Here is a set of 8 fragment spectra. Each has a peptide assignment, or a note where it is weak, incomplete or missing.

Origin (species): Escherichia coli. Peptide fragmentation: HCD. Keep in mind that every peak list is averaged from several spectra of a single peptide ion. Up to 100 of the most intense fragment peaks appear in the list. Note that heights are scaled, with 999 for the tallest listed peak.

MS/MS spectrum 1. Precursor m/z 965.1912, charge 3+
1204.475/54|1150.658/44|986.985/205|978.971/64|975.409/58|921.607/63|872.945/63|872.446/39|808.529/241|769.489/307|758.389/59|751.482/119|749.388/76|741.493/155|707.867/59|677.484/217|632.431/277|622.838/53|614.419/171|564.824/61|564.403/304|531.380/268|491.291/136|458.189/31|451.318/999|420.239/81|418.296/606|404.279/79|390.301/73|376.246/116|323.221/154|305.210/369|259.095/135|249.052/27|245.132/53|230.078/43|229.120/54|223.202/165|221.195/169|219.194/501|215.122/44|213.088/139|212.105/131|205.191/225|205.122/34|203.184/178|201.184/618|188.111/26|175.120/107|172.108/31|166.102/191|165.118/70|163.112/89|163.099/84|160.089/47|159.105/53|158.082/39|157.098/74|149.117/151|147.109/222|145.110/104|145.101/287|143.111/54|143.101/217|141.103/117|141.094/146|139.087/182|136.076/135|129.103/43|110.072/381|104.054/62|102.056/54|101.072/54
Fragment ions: 451.318 -> y1; 564.403 -> y2; 677.484 -> y3; 808.529 -> y4; 921.607 -> y5; 418.296 -> b1; 531.380 -> b2; 632.431 -> b3; 769.489 -> b4; 491.291 -> b6^2; 564.824 -> b7^2; 707.867 -> b10^2; 758.389 -> b11^2; 872.446 -> b13^2; 986.985 -> b15^2; 614.419 -> b3-H2O; 751.482 -> b4-H2O; 376.246 -> b4-H2O^2; 749.388 -> b11-H2O^2; 390.301 -> a1; 741.493 -> a4; 213.088 -> int(PN(deam)); 229.120 -> int(LD); 230.078 -> int(DN); 245.132 -> int(IM); 458.189 -> int(LDND); 104.054 -> imm(M); 110.072 -> imm(H); 305.210 -> tag ion; 872.945 -> b13^2 isotope
Matches:
* (itraq8)-IITHPN(deam)FN(deam)GNTLDNDIMLIK(itraq8), 80%
* (itraq8)-IITHPN(deam)FNGN(deam)TLDNDIMLIK(itraq8), 15%
These differ only in where the modification sits.

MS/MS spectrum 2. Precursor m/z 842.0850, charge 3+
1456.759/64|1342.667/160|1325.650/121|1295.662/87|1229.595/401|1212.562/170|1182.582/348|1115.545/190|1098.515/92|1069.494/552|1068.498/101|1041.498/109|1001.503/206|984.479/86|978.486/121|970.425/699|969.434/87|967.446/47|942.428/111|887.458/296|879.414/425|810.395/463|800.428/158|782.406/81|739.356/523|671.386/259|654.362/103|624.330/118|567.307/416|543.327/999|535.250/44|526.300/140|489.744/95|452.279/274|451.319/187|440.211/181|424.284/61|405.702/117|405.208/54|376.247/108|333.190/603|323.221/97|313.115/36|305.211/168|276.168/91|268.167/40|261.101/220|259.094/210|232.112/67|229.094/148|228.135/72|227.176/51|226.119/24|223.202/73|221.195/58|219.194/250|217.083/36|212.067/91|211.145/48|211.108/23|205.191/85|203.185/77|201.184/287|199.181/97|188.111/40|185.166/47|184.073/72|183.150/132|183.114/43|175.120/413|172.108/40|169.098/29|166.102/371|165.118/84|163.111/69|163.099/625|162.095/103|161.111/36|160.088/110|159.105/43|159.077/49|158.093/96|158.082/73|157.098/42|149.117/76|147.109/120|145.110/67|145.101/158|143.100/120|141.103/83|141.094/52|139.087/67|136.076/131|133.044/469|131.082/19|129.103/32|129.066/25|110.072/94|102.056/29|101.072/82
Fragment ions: 175.120 -> y1; 276.168 -> y2; 333.190 -> y3; 543.327 -> y5; 671.386 -> y6; 800.428 -> y7; 887.458 -> y8; 1001.503 -> y9; 1115.545 -> y10; 1229.595 -> y11; 1342.667 -> y12; 452.279 -> b1; 567.307 -> b2; 624.330 -> b3; 739.356 -> b4; 810.395 -> b5; 970.425 -> b6; 1069.494 -> b7; 1182.582 -> b8; 1295.662 -> b9; 158.093 -> y1-NH3; 526.300 -> y5-NH3; 654.362 -> y6-NH3; 782.406 -> y7-H2O; 984.479 -> y9-NH3; 1098.515 -> y10-NH3; 1212.562 -> y11-NH3; 1325.650 -> y12-NH3; 424.284 -> a1; 942.428 -> a6; 1041.498 -> a7; 131.082 -> int(GT-CO); 159.077 -> int(GT); 183.150 -> int(PI-CO); 199.181 -> int(LL-CO); 211.145 -> int(PI); 217.083 -> int(SE); 226.119 -> int(QP); 227.176 -> int(LL); 228.135 -> int(LN); 229.094 -> int(NN); 268.167 -> int(PIG); 101.072 -> imm(Q); 102.056 -> imm(E); 133.044 -> imm(C(cam)); 305.211 -> tag ion
Matches:
* (itraq8)-FDGN(deam)AC(cam)VLLNNNSEQPIGTR, 99%

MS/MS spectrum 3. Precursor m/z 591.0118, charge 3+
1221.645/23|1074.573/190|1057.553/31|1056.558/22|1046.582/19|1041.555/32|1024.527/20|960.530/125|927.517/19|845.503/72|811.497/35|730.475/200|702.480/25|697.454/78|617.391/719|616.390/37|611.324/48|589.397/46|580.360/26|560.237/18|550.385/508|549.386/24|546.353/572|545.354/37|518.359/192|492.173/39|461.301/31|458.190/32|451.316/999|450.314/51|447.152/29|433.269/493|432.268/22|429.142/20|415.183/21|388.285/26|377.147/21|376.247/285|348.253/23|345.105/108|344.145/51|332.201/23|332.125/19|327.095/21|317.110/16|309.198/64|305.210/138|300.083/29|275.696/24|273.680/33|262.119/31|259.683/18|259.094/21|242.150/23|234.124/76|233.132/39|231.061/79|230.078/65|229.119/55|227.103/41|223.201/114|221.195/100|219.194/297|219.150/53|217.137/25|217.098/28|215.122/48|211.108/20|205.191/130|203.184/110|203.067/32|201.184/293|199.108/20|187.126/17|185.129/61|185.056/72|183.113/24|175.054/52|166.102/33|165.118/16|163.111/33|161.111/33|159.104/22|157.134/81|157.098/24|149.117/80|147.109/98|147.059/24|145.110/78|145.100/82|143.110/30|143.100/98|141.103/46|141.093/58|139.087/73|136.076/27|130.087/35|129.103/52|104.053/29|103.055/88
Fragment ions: 451.316 -> y1; 550.385 -> y2; 275.696 -> y2^2; 697.454 -> y3; 811.497 -> y4; 1041.555 -> y6; 376.247 -> b1; 433.269 -> b2; 546.353 -> b3; 617.391 -> b4; 730.475 -> b5; 845.503 -> b6; 960.530 -> b7; 1074.573 -> b8; 1221.645 -> b9; 1024.527 -> y6-NH3; 1056.558 -> b8-H2O; 1057.553 -> b8-NH3; 348.253 -> a1; 518.359 -> a3; 589.397 -> a4; 702.480 -> a5; 1046.582 -> a8; 157.134 -> int(IA-CO); 185.129 -> int(IA); 203.067 -> int(N(deam)D-CO); 229.119 -> int(LN(deam)); 230.078 -> int(DN); 231.061 -> int(N(deam)D); 234.124 -> int(NF-CO); 242.150 -> int(GIA); 262.119 -> int(NF); 344.145 -> int(LN(deam)D); 345.105 -> int(N(deam)DN); 377.147 -> int(DNF); 415.183 -> int(ALN(deam)D); 458.190 -> int(LN(deam)DN); 492.173 -> int(N(deam)DNF); 305.210 -> tag ion
Matches:
* (itraq8)-AGIALN(deam)DNFVK(itraq8), 98%

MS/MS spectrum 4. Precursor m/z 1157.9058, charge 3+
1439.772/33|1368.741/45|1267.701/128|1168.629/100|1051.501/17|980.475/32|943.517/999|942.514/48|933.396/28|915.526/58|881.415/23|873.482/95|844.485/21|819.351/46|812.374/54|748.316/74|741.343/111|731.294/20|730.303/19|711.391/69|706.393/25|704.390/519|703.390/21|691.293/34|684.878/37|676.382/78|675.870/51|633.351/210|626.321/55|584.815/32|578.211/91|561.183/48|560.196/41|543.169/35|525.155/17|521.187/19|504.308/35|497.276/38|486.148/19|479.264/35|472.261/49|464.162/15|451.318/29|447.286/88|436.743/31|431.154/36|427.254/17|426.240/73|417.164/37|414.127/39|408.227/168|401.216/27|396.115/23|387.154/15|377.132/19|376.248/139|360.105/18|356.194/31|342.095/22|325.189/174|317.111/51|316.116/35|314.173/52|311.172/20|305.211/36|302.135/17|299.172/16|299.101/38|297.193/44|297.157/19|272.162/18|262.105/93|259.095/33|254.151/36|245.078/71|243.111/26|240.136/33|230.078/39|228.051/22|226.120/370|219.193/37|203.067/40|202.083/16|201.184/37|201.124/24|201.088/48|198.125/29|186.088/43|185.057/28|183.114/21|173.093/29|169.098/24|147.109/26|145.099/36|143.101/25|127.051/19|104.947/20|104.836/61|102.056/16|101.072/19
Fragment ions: 262.105 -> y2; 377.132 -> y3; 464.162 -> y4; 521.187 -> y5; 578.211 -> y6; 691.293 -> y7; 748.316 -> y8; 819.351 -> y9; 933.396 -> y10; 376.248 -> b1; 447.286 -> b2; 504.308 -> b3; 633.351 -> b4; 704.390 -> b5; 943.517 -> b8; 1168.629 -> b10; 1267.701 -> b11; 1368.741 -> b12; 1439.772 -> b13; 245.078 -> y2-NH3; 360.105 -> y3-NH3; 560.196 -> y6-H2O; 561.183 -> y6-NH3; 730.303 -> y8-H2O; 731.294 -> y8-NH3; 915.526 -> a8; 145.099 -> int(TA-CO); 169.098 -> int(AP); 173.093 -> int(TA); 183.114 -> int(VT-H2O); 185.057 -> int(SD-H2O); 186.088 -> int(NA); 198.125 -> int(PQ-CO); 201.088 -> int(EA); 201.124 -> int(VT); 202.083 -> int(GGS); 203.067 -> int(SD); 226.120 -> int(PQ); 230.078 -> int(DN); 240.136 -> int(APA); 243.111 -> int(NAG); 254.151 -> int(VTA-H2O); 272.162 -> int(VTA); 297.157 -> int(APQ); 299.101 -> int(SDN-H2O); 299.172 -> int(LNA); 302.135 -> int(TAE); 311.172 -> int(APAA); 314.173 -> int(LAE); 316.116 -> int(AED); 317.111 -> int(SDN); 325.189 -> int(PQV); 356.194 -> int(LNAG); 387.154 -> int(AEDA); 417.164 -> int(TAED); 426.240 -> int(PQVT); 427.254 -> int(LAEL); 497.276 -> int(PQVTA); 626.321 -> int(PQVTAE); 101.072 -> imm(Q); 102.056 -> imm(E); 305.211 -> tag ion
Matches:
* (itraq8)-AAGEAPAAPQVTAEDASASLAELLNAGLGGSDNE, 99%

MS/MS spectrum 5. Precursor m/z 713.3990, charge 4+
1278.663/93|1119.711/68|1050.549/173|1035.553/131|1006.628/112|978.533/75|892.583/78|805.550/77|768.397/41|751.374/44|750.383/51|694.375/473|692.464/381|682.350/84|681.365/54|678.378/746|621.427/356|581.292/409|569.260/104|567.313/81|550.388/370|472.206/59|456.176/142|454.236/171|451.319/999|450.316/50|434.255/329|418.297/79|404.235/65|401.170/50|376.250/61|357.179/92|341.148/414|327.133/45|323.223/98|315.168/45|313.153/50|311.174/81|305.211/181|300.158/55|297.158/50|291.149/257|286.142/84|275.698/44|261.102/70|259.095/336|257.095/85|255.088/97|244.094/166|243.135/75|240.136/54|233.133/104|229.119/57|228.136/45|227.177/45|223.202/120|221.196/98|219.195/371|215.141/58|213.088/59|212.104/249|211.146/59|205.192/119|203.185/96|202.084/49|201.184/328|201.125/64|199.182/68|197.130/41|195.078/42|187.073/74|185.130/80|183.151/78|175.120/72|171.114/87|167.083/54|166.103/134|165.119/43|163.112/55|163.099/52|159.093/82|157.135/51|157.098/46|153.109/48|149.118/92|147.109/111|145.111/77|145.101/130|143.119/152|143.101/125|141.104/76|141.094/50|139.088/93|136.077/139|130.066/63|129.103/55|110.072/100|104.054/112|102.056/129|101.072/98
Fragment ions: 451.319 -> y1; 550.388 -> y2; 275.698 -> y2^2; 621.427 -> y3; 692.464 -> y4; 805.550 -> y5; 892.583 -> y6; 1006.628 -> y7; 1119.711 -> y8; 434.255 -> b1; 581.292 -> b2; 694.375 -> b3; 1050.549 -> b7; 1278.663 -> b9; 978.533 -> y16-NH3^2; 244.094 -> int(ADG); 286.142 -> int(DGI); 297.158 -> int(LNS-H2O); 300.158 -> int(IAD); 315.168 -> int(LNS); 327.133 -> int(DPN); 341.148 -> int(PNE); 357.179 -> int(NEL); 401.170 -> int(DGID); 454.236 -> int(PNEL); 456.176 -> int(DPNE); 567.313 -> int(PNELL); 681.365 -> int(PNELLN); 102.056 -> imm(E); 104.054 -> imm(M); 305.211 -> tag ion
Matches:
* (itraq8)-EM(ox)LIADGIDPNELLNSLAAVK(itraq8), 99%

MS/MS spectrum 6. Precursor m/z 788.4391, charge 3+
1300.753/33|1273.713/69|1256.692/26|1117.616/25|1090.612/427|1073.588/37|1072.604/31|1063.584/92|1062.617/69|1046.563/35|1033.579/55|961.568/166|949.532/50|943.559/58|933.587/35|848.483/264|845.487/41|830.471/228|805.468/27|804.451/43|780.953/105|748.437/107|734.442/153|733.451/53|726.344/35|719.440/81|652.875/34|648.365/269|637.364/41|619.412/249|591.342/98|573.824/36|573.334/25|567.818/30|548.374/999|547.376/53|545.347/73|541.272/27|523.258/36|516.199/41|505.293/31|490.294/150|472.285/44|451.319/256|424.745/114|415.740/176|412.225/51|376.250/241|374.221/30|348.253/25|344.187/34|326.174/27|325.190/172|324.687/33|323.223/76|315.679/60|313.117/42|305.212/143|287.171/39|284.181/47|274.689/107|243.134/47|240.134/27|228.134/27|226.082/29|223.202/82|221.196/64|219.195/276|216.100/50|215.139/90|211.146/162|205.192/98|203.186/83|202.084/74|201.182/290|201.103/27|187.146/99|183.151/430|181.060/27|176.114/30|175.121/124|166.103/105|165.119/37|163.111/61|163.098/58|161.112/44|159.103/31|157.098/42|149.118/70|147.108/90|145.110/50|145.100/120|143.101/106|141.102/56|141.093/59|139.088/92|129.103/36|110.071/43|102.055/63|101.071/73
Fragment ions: 451.319 -> y1; 548.374 -> y2; 274.689 -> y2^2; 619.412 -> y3; 734.442 -> y4; 949.532 -> y6; 1063.584 -> y7; 1273.713 -> y9; 637.364 -> y9^2; 376.250 -> b1; 490.294 -> b2; 591.342 -> b3; 648.365 -> b4; 848.483 -> b6; 961.568 -> b7; 1090.612 -> b8; 1300.753 -> b10; 845.487 -> y5-NH3; 1046.563 -> y7-NH3; 1256.692 -> y9-NH3; 472.285 -> b2-H2O; 573.334 -> b3-H2O; 830.471 -> b6-H2O; 943.559 -> b7-H2O; 1072.604 -> b8-H2O; 1073.588 -> b8-NH3; 348.253 -> a1; 1062.617 -> a8; 129.103 -> int(GV-CO); 157.098 -> int(GV); 183.151 -> int(PI-CO); 187.146 -> int(TL-CO); 202.084 -> int(NS); 211.146 -> int(PI); 215.139 -> int(TL); 216.100 -> int(NT); 228.134 -> int(IN); 243.134 -> int(LE); 325.190 -> int(PIN); 326.174 -> int(TLE-H2O); 344.187 -> int(TLE); 412.225 -> int(PINS); 101.071 -> imm(Q); 102.055 -> imm(E); 305.212 -> tag ion
Matches:
* (itraq8)-ANTGVTLEPINSQN(deam)APK(itraq8), 99%

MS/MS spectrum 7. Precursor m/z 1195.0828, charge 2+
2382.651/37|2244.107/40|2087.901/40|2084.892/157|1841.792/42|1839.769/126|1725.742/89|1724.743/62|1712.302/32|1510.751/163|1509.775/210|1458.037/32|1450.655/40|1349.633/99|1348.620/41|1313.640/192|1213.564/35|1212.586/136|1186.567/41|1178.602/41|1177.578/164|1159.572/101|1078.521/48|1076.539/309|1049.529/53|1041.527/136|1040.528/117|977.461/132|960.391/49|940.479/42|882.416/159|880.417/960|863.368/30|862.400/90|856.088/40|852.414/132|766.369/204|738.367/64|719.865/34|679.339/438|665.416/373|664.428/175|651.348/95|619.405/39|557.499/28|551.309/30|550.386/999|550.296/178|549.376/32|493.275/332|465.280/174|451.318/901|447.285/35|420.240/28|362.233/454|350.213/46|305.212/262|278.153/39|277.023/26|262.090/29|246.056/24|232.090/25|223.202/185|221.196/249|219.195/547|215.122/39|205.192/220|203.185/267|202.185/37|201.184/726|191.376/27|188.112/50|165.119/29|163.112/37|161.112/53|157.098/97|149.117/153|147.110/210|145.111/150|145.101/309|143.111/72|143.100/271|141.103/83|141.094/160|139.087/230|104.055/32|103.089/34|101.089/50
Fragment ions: 451.318 -> y1; 550.386 -> y2; 665.416 -> y3; 940.479 -> y5; 1041.527 -> y6; 1212.586 -> y8; 1313.640 -> y9; 1509.775 -> y11; 362.233 -> b1; 493.275 -> b2; 550.296 -> b3; 679.339 -> b4; 766.369 -> b5; 880.417 -> b6; 977.461 -> b7; 1076.539 -> b8; 1177.578 -> b9; 1348.620 -> b11; 1724.743 -> b14; 1839.769 -> b15; 862.400 -> b6-H2O; 863.368 -> b6-NH3; 1159.572 -> b9-H2O; 465.280 -> a2; 651.348 -> a4; 738.367 -> a5; 852.414 -> a6; 1186.567 -> precursor-NH3^2; 262.090 -> int(TC(cam)); 104.055 -> imm(M); 305.212 -> tag ion; 551.309 -> b3 isotope; 1725.742 -> b14 isotope
Matches:
* (itraq8)-GMGESNPVTGNTC(cam)DN(deam)VK(itraq8), 95%

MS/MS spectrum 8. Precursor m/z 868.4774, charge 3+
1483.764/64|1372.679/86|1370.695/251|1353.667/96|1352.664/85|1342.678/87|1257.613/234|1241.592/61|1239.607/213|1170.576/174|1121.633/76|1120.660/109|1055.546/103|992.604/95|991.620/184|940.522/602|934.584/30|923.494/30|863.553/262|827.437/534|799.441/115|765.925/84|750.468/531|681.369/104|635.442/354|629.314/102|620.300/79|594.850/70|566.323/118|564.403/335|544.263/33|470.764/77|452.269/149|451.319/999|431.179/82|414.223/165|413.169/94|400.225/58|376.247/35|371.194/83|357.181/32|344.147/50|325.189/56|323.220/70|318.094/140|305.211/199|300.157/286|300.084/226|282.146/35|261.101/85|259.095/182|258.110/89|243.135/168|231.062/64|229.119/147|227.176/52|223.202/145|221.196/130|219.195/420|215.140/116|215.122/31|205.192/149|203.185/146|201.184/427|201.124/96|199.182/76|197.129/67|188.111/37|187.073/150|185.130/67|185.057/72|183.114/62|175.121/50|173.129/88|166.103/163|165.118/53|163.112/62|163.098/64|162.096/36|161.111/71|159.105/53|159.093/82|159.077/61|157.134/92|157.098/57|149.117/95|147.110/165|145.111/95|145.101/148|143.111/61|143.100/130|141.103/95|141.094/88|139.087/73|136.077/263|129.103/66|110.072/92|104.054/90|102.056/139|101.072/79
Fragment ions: 451.319 -> y1; 564.403 -> y2; 635.442 -> y3; 750.468 -> y4; 863.553 -> y5; 934.584 -> y6; 991.620 -> y7; 1120.660 -> y8; 566.323 -> b2; 827.437 -> b4; 940.522 -> b5; 1055.546 -> b6; 1170.576 -> b7; 1257.613 -> b8; 1370.695 -> b9; 1483.764 -> b10; 923.494 -> b5-NH3; 1239.607 -> b8-H2O; 1352.664 -> b9-H2O; 1353.667 -> b9-NH3; 799.441 -> a4; 157.134 -> int(AI-CO); 159.077 -> int(EG-CO); 173.129 -> int(SL-CO); 183.114 -> int(SL-H2O); 185.130 -> int(AI); 187.073 -> int(EG); 199.182 -> int(LL-CO); 201.124 -> int(SL); 215.140 -> int(LE-CO); 227.176 -> int(LL); 229.119 -> int(IN(deam)); 231.062 -> int(N(deam)D); 243.135 -> int(LE); 258.110 -> int(EGA); 282.146 -> int(LEG-H2O); 300.084 -> int(N(deam)DS-H2O); 300.157 -> int(LEG); 318.094 -> int(N(deam)DS); 344.147 -> int(IN(deam)D); 357.181 -> int(GAID); 371.194 -> int(LEGA); 431.179 -> int(IN(deam)DS); 102.056 -> imm(E); 305.211 -> tag ion
Matches:
* (itraq8)-FNNFIN(deam)DSLLEGAIDALK(itraq8), 99%